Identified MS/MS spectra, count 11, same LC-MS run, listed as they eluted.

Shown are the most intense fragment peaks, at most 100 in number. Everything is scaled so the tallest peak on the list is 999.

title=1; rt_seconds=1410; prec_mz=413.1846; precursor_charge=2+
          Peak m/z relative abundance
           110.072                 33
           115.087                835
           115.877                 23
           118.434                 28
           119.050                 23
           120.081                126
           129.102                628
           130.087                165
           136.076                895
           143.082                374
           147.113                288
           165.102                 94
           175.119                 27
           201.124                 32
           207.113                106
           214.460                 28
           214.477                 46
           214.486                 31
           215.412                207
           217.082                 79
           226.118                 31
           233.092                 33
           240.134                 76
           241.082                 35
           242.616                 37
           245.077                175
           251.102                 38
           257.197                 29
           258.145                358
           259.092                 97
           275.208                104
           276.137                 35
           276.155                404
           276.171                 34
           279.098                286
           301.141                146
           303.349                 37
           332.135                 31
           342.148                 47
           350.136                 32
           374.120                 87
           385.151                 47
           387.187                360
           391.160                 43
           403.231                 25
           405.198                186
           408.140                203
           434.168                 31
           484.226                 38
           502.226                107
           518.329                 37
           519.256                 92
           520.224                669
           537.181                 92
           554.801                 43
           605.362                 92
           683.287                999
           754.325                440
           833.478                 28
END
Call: AAYDEEK (high)
Modified residues: none; Observed mass: 824.355 Da; Order not fixed by the main ion series: none
Peak annotations: 115.087 (a2); 129.102 (y1-H2O); 130.087 (y1-NH3); 136.076 (immonium Y); 143.082 (b2); 147.113 (y1); 217.082 (int DE-CO); 241.082 (int EE-H2O); 245.077 (int DE); 251.102 (int YD-CO); 258.145 (y2-H2O); 259.092 (int EE); 276.155 (y2); 279.098 (int YD); 342.148 (y5²⁺); 350.136 (int AYD); 374.120 (int DEE); 387.187 (y3-H2O); 405.198 (y3); 408.140 (int YDE); 520.224 (y4); 537.181 (int YDEE); 683.287 (y5); 754.325 (y6)

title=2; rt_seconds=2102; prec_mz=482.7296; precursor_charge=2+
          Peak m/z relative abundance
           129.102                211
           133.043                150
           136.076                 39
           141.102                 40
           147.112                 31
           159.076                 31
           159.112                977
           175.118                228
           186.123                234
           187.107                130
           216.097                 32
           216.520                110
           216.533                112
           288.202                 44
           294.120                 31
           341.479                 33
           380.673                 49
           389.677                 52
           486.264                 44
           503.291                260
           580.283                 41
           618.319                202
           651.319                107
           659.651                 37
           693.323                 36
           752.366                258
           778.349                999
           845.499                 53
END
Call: SVC(+57.02)DNTLR (high)
Modified residues: carbamidomethylation on C3; Observed mass: 963.445 Da; Order not fixed by the main ion series: S1-V2, N5-T6
Peak annotations: 133.043 (immonium C(cam)); 159.112 (a2); 175.118 (y1); 187.107 (b2); 216.097 (int NT); 288.202 (y2); 380.673 (y6-H2O²⁺); 389.677 (y6²⁺); 486.264 (y4-NH3); 503.291 (y4); 618.319 (y5); 778.349 (y6)

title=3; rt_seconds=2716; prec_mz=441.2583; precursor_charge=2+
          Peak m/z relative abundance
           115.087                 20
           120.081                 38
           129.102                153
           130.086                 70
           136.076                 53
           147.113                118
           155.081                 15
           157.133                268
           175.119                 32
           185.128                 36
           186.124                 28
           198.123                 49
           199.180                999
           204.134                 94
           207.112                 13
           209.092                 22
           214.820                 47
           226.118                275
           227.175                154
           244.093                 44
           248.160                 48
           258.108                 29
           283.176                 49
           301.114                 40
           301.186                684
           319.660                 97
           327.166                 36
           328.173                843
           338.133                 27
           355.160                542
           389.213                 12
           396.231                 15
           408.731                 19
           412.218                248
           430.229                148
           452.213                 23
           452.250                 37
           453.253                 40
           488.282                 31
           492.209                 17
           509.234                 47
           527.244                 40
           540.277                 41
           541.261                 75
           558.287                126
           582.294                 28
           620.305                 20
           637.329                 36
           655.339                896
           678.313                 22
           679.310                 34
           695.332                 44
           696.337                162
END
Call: LIPQEPGK (high)
Modified residues: none; Observed mass: 880.502 Da; Order not fixed by the main ion series: none
Peak annotations: 129.102 (y1-H2O); 130.086 (y1-NH3); 147.113 (y1); 155.081 (int PG); 186.124 (y2-H2O); 198.123 (int PQ-CO); 199.180 (a2); 204.134 (y2); 226.118 (int PQ); 227.175 (b2); 258.108 (int QE); 283.176 (y3-H2O); 301.186 (y3); 319.660 (y6-NH3²⁺); 328.173 (y6²⁺); 355.160 (int PQE); 412.218 (y4-H2O); 430.229 (y4); 452.213 (int PQEP); 509.234 (int PQEPG); 540.277 (y5-H2O); 541.261 (y5-NH3); 558.287 (y5); 637.329 (y6-H2O); 655.339 (y6)

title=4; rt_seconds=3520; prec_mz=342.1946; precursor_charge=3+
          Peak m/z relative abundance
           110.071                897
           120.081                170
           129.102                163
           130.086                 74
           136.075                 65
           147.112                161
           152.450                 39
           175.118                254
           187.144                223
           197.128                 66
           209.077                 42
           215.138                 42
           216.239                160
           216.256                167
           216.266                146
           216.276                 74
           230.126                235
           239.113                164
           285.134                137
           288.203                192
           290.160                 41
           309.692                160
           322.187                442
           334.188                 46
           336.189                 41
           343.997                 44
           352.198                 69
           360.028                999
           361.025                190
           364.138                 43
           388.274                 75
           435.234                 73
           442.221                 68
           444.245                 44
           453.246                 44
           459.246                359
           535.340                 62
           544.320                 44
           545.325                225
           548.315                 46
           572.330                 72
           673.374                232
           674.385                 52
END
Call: HTLTLHFR (high)
Modified residues: none; Observed mass: 1023.562 Da; Order not fixed by the main ion series: H1-T2
Peak annotations: 110.071 (immonium H); 120.081 (immonium F); 175.118 (y1); 187.144 (int TL-CO); 197.128 (int TL-H2O); 215.138 (int TL); 230.126 (y3²⁺); 239.113 (b2); 285.134 (int HF); 322.187 (y2); 334.188 (b3-H2O); 336.189 (parent-H2O³⁺); 352.198 (b3); 435.234 (b4-H2O); 442.221 (y3-NH3); 453.246 (b4); 459.246 (y3); 548.315 (b5-H2O); 572.330 (y4); 673.374 (y5)

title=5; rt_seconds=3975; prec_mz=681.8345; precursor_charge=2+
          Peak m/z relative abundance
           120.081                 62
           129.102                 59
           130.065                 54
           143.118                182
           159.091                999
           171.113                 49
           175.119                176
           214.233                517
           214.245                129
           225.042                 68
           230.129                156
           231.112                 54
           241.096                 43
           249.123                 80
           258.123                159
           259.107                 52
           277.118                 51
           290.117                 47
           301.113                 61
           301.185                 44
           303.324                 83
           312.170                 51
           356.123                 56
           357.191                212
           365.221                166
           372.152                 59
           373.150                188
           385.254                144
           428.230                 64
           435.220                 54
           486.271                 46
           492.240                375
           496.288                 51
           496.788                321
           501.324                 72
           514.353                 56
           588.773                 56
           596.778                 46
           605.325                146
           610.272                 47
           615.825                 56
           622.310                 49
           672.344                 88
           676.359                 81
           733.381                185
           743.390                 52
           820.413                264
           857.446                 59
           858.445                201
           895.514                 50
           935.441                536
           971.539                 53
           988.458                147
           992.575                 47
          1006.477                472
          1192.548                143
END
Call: AVWADSGAIGGSGSK (high)
Modified residues: none; Observed mass: 1361.654 Da; Order not fixed by the main ion series: A1-V2, G11-K15
Peak annotations: 129.102 (y1-H2O); 143.118 (a2); 159.091 (immonium W); 171.113 (b2); 230.129 (int WA-CO); 258.123 (int WA); 357.191 (b3); 373.150 (int WAD); 428.230 (b4); 435.220 (y5); 492.240 (y6); 596.778 (y13²⁺); 605.325 (y7); 676.359 (y8); 733.381 (y9); 820.413 (y10); 935.441 (y11); 988.458 (y12-H2O); 1006.477 (y12); 1192.548 (y13)

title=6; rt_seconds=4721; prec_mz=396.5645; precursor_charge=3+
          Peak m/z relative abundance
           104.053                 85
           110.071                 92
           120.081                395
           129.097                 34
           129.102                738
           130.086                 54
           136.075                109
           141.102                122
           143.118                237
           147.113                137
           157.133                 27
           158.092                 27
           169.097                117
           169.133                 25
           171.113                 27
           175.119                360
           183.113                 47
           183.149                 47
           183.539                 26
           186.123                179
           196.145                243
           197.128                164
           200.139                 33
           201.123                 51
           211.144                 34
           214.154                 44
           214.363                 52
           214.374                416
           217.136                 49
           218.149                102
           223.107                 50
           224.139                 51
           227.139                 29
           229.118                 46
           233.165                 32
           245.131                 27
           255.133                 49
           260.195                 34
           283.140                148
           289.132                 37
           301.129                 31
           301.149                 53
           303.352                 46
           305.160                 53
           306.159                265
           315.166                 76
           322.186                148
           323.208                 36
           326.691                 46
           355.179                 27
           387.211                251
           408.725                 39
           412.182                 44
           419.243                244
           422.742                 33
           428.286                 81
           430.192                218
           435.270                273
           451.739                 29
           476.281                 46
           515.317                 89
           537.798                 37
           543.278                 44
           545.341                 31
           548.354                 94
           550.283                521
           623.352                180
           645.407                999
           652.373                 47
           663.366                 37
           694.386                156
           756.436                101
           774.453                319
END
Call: IDGKEPIIFR (high)
Modified residues: none; Observed mass: 1186.672 Da; Order not fixed by the main ion series: G3-K4
Peak annotations: 120.081 (immonium F); 158.092 (y1-NH3); 175.119 (y1); 201.123 (a2); 229.118 (b2); 301.149 (int DGK); 305.160 (y2-NH3); 315.166 (int GKE); 322.186 (y2); 323.208 (y5²⁺); 430.192 (int DGKE); 435.270 (y3); 537.798 (y9²⁺); 543.278 (b5); 548.354 (y4); 645.407 (y5); 756.436 (y6-H2O); 774.453 (y6)

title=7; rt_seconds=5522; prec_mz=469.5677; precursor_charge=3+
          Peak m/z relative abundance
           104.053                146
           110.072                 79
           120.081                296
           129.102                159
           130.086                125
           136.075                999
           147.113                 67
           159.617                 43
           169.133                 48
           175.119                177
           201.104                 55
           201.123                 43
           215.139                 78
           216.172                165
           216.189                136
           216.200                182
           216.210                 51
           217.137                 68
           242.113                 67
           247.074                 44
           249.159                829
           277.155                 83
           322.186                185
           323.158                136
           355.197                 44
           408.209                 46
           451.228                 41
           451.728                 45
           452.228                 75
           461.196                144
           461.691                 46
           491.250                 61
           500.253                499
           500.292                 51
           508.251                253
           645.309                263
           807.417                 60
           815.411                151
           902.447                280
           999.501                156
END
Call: YIMPSGLHGEFR (high)
Modified residues: none; Observed mass: 1405.681 Da; Order not fixed by the main ion series: Y1-I2, G6-L7
Peak annotations: 104.053 (immonium M); 110.072 (immonium H); 120.081 (immonium F); 136.075 (immonium Y); 175.119 (y1); 242.113 (int PSG); 249.159 (a2); 277.155 (b2); 322.186 (y2); 323.158 (y5²⁺); 355.197 (int PSGL); 408.209 (y7²⁺); 451.228 (y3); 451.728 (y8²⁺); 491.250 (y9-H2O²⁺); 500.253 (y9²⁺); 508.251 (y4); 645.309 (y5); 815.411 (y7); 902.447 (y8); 999.501 (y9)

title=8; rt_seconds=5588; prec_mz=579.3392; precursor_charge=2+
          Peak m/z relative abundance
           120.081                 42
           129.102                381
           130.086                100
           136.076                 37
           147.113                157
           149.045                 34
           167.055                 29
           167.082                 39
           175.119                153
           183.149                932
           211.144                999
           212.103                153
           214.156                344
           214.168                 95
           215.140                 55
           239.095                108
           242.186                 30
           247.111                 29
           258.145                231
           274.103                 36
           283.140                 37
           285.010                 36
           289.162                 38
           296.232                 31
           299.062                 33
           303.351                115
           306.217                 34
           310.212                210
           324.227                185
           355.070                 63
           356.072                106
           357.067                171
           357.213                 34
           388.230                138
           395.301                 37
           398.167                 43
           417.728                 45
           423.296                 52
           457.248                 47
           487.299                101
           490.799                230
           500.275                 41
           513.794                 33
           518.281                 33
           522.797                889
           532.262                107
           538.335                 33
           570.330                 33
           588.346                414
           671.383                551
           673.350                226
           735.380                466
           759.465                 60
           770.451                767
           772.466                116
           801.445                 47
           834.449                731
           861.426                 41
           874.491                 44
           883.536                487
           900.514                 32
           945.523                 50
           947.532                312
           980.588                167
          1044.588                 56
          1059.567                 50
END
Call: LPIVM(+15.99)TVVNR (high)
Modified residues: oxidation on M5; Observed mass: 1156.664 Da; Order not fixed by the main ion series: none
Peak annotations: 175.119 (y1); 183.149 (a2); 211.144 (b2); 247.111 (int VM(+15.99)); 289.162 (y2); 296.232 (a3); 306.217 (b3-H2O); 310.212 (int PIV); 324.227 (b3); 388.230 (y3); 395.301 (a4); 417.728 (y7²⁺); 423.296 (b4); 457.248 (int PIVM(+15.99)); 487.299 (y4); 490.799 (y9-CH4SO²⁺); 513.794 (y9-H2O²⁺); 522.797 (y9²⁺); 570.330 (b5); 588.346 (y5); 671.383 (b6); 735.380 (y6); 770.451 (b7); 834.449 (y7); 883.536 (y8-CH4SO); 947.532 (y8); 980.588 (y9-CH4SO); 1044.588 (y9)

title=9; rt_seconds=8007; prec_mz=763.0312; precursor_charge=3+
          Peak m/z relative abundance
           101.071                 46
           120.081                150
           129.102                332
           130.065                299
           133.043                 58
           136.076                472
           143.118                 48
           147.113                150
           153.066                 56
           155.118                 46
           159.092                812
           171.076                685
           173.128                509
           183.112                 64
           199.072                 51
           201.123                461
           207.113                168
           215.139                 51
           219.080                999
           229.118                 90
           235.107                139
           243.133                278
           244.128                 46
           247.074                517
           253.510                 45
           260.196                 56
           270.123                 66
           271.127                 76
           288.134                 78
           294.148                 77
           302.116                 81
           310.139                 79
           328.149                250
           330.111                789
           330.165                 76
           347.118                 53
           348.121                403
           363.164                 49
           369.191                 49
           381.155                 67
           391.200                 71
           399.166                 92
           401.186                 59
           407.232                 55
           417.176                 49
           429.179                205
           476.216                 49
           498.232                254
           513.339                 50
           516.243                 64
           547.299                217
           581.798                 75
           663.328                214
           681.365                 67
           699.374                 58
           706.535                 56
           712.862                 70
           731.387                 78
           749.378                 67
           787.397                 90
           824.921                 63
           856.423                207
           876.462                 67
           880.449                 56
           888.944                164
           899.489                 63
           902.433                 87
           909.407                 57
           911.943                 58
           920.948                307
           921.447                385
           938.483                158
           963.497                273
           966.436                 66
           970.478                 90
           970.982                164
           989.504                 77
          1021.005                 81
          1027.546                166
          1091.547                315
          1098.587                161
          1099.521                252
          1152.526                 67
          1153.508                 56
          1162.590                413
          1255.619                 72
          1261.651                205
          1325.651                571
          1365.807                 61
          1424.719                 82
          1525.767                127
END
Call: DMTVEWTVYAQSLTDRPM(+15.99)K (high)
Modified residues: oxidation on M18; Observed mass: 2286.072 Da; Order not fixed by the main ion series: D1-M2, L13-D15
Peak annotations: 101.071 (immonium Q); 129.102 (y1-H2O); 136.076 (immonium Y); 147.113 (y1); 159.092 (immonium W); 173.128 (int TV-CO); 183.112 (int TV-H2O); 201.123 (int TV); 207.113 (int YA-CO); 215.139 (int LT); 219.080 (a2); 229.118 (int VE); 235.107 (int YA); 247.074 (b2); 270.123 (int WT-H2O); 288.134 (int WT); 294.148 (y2); 330.111 (b3-H2O); 330.165 (int TVE); 348.121 (b3); 363.164 (int YAQ); 391.200 (y3); 399.166 (int EWT-H2O); 417.176 (int EWT); 429.179 (b4-H2O); 516.243 (int TVEW); 547.299 (y4); 581.798 (y10²⁺); 663.328 (y11²⁺); 699.374 (y6-CH4SO); 712.862 (y12²⁺); 856.423 (y14²⁺); 876.462 (y7); 888.944 (y15-CH4SO²⁺); 899.489 (y8-CH4SO); 911.943 (y15-H2O²⁺); 920.948 (y15²⁺); 921.447 (y15²⁺ M+1); 938.483 (y16-CH4SO²⁺); 963.497 (y8); 970.478 (y16²⁺); 970.982 (y16²⁺ M+1); 1021.005 (y17²⁺); 1027.546 (y9-CH4SO); 1091.547 (y9); 1098.587 (y10-CH4SO); 1162.590 (y10); 1261.651 (y11-CH4SO); 1325.651 (y11); 1424.719 (y12); 1525.767 (y13)

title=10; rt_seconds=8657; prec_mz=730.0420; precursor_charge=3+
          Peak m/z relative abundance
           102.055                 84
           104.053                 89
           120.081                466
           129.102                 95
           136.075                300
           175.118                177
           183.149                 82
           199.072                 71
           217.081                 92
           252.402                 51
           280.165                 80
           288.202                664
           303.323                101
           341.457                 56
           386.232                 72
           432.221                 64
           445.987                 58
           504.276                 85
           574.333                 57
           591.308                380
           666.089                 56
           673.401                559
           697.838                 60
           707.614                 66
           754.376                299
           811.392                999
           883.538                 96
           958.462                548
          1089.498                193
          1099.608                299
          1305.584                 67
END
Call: KINAFVPLSEMFGYSTDLR (high)
Modified residues: none; Observed mass: 2187.104 Da; Order not fixed by the main ion series: K1-F5, P7-L8, S9-E10, T16-D17
Peak annotations: 102.055 (immonium E); 104.053 (immonium M); 120.081 (immonium F); 136.075 (immonium Y); 175.118 (y1); 199.072 (int SE-H2O); 217.081 (int SE); 288.202 (y2); 432.221 (int NAFV); 504.276 (y4); 574.333 (b5); 591.308 (y5); 673.401 (b6); 754.376 (y6); 811.392 (y7); 883.538 (b8); 958.462 (y8); 1089.498 (y9); 1099.608 (b10); 1305.584 (y11)

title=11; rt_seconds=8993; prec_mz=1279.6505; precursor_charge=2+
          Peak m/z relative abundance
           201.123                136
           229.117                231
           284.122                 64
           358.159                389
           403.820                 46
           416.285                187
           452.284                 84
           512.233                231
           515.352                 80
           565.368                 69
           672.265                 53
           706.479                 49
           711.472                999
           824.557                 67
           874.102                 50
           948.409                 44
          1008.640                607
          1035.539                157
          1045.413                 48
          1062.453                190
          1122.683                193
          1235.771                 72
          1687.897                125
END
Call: DIEM(+15.99)PEGVEC(+57.02)FLNPSIPVVGVIK (fairly high)
Modified residues: oxidation on M4 and carbamidomethylation on C10; Observed mass: 2557.286 Da; Order not fixed by the main ion series: D1-I2, M4-F11, P14-S15, P17-V18, G20-K23
Peak annotations: 201.123 (a2); 229.117 (b2); 284.122 (int PEG); 358.159 (b3); 416.285 (y4); 452.284 (int PVVGV); 512.233 (int PEGVE); 515.352 (y5); 565.368 (int PVVGVI); 672.265 (int PEGVEC(+57.02)); 711.472 (y7); 824.557 (y8); 1008.640 (y10); 1122.683 (y11); 1235.771 (y12)

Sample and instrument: Taxon: Nautilia sp. PV-1. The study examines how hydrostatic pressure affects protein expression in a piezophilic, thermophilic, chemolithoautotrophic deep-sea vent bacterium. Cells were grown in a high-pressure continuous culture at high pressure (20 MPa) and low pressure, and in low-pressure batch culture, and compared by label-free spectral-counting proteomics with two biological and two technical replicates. Cells lysed in Laemmli buffer with sonication and urea, SDS-PAGE gel bands trypsin-digested, peptides desalted on a precolumn and separated on a 75 µm nano column; label-free spectral counting on Q Exactive HF with nanoelectrospray. Sample conditions: strain: PV-1; material: cells; genome: NZ_CP026530. The proteins underwent trypsin digestion. What were the spectra measured on? Q Exactive HF.